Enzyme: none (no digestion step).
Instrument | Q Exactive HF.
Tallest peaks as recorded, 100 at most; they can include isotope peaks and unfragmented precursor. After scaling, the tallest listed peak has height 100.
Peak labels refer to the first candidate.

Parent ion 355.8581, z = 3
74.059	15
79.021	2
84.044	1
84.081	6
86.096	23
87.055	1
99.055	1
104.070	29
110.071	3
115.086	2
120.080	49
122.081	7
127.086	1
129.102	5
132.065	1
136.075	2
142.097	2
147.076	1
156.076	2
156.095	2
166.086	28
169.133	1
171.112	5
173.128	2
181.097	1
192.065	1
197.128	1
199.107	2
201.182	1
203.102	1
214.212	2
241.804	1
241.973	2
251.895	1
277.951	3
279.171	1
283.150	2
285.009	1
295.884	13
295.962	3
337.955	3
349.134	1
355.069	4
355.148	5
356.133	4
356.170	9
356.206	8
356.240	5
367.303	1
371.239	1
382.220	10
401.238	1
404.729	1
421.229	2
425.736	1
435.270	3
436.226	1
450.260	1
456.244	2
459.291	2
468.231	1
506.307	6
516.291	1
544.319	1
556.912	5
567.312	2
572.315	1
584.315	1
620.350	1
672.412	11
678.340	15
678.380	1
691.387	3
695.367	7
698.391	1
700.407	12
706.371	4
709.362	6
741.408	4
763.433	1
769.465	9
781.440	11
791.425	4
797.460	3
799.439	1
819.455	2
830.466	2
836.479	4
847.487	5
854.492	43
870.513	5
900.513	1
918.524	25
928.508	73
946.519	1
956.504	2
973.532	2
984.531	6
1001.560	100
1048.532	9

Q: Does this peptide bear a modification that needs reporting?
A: Affirmative: oxidation on M1.

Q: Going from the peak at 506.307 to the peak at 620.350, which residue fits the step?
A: Delta = 114.043; match: asparagine (N) (residue mass 114.043).

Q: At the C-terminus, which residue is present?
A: Phenylalanine, F.

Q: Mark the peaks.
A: imm. L/I 86.096, imm. N 87.055, imm. F 120.080, y1 166.086, y2 279.171, b4-CH4SO 382.220, y3 435.270, y4 506.307, y5 620.350, y6 691.387, y7-NH3 830.466, b8-CH4SO 836.479, y7 847.487, y8 918.524

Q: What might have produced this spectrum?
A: M[Oxidation]ARANARLF (prob. 0.99)

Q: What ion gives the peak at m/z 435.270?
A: That's y3 at m/z 435.270, in other words the last 3 residues (RLF), charge 1+.